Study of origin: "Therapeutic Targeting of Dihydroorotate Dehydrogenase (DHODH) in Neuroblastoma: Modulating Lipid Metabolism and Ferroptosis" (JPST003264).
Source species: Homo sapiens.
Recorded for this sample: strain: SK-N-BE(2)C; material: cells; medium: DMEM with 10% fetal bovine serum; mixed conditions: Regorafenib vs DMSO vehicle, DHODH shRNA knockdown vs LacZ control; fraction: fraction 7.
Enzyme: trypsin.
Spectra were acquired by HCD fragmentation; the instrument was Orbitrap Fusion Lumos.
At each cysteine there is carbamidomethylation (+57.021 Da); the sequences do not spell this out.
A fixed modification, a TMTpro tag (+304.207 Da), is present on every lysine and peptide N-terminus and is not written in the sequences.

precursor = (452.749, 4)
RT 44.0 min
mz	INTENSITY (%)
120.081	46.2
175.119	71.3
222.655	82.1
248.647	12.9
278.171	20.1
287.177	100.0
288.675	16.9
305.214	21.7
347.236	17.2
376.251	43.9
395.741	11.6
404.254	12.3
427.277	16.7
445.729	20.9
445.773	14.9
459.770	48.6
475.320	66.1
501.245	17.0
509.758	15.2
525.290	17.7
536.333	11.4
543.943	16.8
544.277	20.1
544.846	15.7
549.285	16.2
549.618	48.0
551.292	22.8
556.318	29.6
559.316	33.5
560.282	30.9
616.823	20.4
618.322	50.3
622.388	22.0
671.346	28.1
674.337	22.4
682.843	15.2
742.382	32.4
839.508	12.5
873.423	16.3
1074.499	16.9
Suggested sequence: RDLTQMADELRR
Match probability: 99%
PTMs: only the fixed ones
Molecular formula: C68[13C]7H131N23[15N]2O24S
Cleavages seen: 9 of 11
Source protein: N-alpha-acetyltransferase 10 (NAA10, P41227)
Residues: 149-160
Precursor neutral mass: 1806.967 Da
Order not shown by the fragments: A7-D8, L10-R11
Annotated peaks:
* 175.119 = y1
* 222.655 = y3²⁺
* 278.171 = y4-H2O²⁺
* 287.177 = y4²⁺
* 288.675 = b2²⁺
* 305.214 = whole tag
* 395.741 = b4²⁺
* 427.277 = y3-NH3
* 445.729 = y7²⁺
* 459.770 = b5²⁺
* 501.245 = y8-NH3²⁺
* 509.758 = y8²⁺
* 525.290 = b6²⁺
* 556.318 = y4-NH3
* 559.316 = b2-NH3
* 560.282 = y9²⁺
* 616.823 = y10²⁺
* 618.322 = b8²⁺
* 671.346 = y5-NH3
* 674.337 = y11²⁺
* 682.843 = b9²⁺
* 742.382 = y6-NH3
* 873.423 = y7-NH3